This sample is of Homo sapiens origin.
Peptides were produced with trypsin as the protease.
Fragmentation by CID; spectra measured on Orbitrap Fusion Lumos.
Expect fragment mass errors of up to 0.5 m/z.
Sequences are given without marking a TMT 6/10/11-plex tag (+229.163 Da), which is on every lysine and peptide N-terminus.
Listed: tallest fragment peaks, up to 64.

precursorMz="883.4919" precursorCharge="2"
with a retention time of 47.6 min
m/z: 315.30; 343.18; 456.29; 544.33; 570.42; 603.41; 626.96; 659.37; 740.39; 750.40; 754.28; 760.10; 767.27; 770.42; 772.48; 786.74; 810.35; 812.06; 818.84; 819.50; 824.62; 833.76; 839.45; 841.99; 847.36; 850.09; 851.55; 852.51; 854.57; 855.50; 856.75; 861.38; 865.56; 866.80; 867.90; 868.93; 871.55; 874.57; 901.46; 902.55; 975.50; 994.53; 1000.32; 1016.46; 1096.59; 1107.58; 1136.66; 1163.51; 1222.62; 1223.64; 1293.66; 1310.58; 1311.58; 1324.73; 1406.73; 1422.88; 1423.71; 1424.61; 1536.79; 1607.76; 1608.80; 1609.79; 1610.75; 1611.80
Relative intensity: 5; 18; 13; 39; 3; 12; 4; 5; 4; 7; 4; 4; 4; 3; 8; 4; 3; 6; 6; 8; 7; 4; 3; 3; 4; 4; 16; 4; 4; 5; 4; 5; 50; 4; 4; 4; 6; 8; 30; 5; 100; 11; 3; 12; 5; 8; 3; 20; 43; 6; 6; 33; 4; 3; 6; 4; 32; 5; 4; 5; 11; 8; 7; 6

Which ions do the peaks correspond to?
544.33 y6, 659.37 y7, 772.48 y8, 901.46 y9, 1016.46 y10, 1163.51 y11, 1310.58 y12, 1423.71 y13, 343.18 b1, 456.29 b2, 603.41 b3, 750.40 b4, 865.56 b5, 994.53 b6, 1107.58 b7, 1222.62 b8, 1293.66 b9, 1406.73 b10, 847.36 b5-H2O, 315.30 a1, 874.57 prec-H2O++, 902.55 y9 isotope, 1223.64 b8 isotope, 1311.58 y12 isotope, 1424.61 y13 isotope

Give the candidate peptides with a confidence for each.
LIFFDEIDAIGGAR
Chance of being right: 0.99
Close rivals: -

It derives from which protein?
26S proteasome regulatory subunit 7 (PSMC2, P35998), residues 271 to 284.

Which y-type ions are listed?
y6, y7, y8, y9, y10, y11, y12 and y13.